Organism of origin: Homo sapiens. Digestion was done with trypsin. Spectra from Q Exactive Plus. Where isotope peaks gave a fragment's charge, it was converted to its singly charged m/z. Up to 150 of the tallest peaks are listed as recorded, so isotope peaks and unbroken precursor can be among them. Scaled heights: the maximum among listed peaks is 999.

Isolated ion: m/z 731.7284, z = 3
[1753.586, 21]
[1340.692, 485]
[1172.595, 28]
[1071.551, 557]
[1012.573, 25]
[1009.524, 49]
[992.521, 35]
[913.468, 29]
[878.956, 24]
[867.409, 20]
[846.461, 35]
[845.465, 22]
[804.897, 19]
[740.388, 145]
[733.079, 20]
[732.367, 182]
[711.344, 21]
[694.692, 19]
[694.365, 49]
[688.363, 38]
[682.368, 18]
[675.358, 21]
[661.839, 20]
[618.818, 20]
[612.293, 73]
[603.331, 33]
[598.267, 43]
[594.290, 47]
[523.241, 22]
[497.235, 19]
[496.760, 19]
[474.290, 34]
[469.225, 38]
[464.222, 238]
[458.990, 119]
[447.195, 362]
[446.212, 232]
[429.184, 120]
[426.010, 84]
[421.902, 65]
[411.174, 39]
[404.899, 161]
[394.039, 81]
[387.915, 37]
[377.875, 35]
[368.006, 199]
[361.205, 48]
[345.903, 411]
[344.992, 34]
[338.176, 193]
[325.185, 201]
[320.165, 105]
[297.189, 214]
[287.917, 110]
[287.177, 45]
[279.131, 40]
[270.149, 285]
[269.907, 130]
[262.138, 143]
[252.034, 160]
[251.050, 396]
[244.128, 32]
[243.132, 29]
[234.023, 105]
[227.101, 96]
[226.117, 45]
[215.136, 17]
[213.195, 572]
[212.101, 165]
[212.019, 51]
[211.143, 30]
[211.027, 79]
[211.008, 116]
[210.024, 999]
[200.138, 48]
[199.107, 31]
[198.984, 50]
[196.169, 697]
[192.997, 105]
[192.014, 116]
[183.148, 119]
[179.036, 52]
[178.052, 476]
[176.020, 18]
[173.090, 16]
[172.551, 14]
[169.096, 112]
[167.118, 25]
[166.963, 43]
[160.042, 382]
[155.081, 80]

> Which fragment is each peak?
1071.551 y9 | 1340.692 y12 | 297.189 a4 | 325.185 b4 | 262.138 y2 | 183.148 a2 | 361.205 y3 | 474.290 y4 | 603.331 y5 | 244.128 y2-18 | 211.143 b2 | 1172.595 y10 | 845.465 y7 | 661.839 y12-18^2+

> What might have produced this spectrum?
IPGGLSEAKPATPEIQ[Deamidated]EIVDK - confident

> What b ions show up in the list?
b2 and b4.